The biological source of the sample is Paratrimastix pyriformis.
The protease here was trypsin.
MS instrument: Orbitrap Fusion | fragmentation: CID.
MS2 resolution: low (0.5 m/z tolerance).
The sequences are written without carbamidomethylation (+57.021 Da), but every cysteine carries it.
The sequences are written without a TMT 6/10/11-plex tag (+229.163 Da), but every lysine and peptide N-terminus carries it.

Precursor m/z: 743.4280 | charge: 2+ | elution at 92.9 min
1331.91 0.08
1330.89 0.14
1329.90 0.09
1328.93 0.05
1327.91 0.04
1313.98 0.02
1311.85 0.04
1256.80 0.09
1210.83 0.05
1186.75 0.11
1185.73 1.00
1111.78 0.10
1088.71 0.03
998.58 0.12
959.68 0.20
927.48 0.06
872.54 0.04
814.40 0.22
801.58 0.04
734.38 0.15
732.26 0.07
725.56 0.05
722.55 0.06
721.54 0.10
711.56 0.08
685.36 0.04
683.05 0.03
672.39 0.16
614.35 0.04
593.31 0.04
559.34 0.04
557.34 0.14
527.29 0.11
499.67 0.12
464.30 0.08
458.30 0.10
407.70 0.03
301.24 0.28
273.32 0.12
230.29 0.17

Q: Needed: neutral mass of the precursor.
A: 1484.841 Da, obtained as 2 × (m/z − 1.00728).

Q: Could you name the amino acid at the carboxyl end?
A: Arginine [R].

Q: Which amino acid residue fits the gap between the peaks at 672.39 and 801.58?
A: A residue mass of 129.04, that of glutamate (E), matches the observed gap of 129.19.

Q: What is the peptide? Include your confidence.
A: APESAEIALVTR - 0.99

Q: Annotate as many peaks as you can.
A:
| m/z | ion |
|---|---|
| 273.32 | a1+ |
| 301.24 | b1+ |
| 527.29 | b3+ |
| 559.34 | y5+ |
| 593.31 | y11++ |
| 614.35 | b4+ |
| 672.39 | y6+ |
| 685.36 | b5+ |
| 734.38 | prec-H2O++ |
| 801.58 | y7+ |
| 814.40 | b6+ |
| 872.54 | y8+ |
| 927.48 | b7+ |
| 959.68 | y9+ |
| 998.58 | b8+ |
| 1088.71 | y10+ |
| 1111.78 | b9+ |
| 1185.73 | y11+ |
| 1186.75 | y11+ iso1 |
| 1210.83 | b10+ |
| 1311.85 | b11+ |

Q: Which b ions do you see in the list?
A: b1, b3, b4, b5, b6, b7, b8, b9, b10 and b11.

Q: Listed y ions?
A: y5, y6, y7, y8, y9, y10 and y11.

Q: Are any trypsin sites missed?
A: None present.